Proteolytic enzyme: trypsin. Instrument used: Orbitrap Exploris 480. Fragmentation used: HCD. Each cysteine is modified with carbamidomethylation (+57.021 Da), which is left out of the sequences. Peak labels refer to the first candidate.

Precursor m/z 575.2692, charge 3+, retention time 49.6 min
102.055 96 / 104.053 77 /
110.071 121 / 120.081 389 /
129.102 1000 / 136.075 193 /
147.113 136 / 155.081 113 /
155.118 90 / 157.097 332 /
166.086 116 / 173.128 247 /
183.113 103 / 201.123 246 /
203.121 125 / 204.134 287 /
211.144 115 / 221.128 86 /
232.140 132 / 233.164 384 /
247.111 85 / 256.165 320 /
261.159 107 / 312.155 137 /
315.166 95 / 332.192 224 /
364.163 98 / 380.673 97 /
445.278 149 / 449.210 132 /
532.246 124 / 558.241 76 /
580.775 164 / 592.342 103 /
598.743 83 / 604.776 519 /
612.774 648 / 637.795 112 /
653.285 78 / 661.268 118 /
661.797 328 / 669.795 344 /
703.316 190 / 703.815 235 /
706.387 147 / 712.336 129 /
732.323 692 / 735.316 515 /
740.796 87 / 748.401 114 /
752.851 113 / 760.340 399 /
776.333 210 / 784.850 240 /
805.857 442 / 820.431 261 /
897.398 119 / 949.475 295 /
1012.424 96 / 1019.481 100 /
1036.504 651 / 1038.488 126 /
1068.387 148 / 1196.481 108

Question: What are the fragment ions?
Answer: 147.113: y1 +K | 204.134: y2 +G | 364.163: y3 +C | 1068.387: y8 | 1196.481: y9 +K | 598.743: y9++ | 703.815: y11++ +PI | 732.323: y12++ +G | 805.857: y13++ +F | 261.159: b2 +IF | 129.102: y1-H2O | 233.164: a2 | 102.055: immonium E | 110.071: immonium H | 120.081: immonium F | 136.075: immonium Y

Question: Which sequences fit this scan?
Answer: IFGPIKDYECHCGK
Match probability: 99%
Not ruled out: nothing close
Further peaks fit a co-eluting peptide: ISENNFIQGK/2 at m/z 575.30, with 201.123: b2 | 332.192: y3 | 445.278: y4 | 592.342: y5 | 706.387: y6 | 820.431: y7 | 949.475: y8 | 1036.504: y9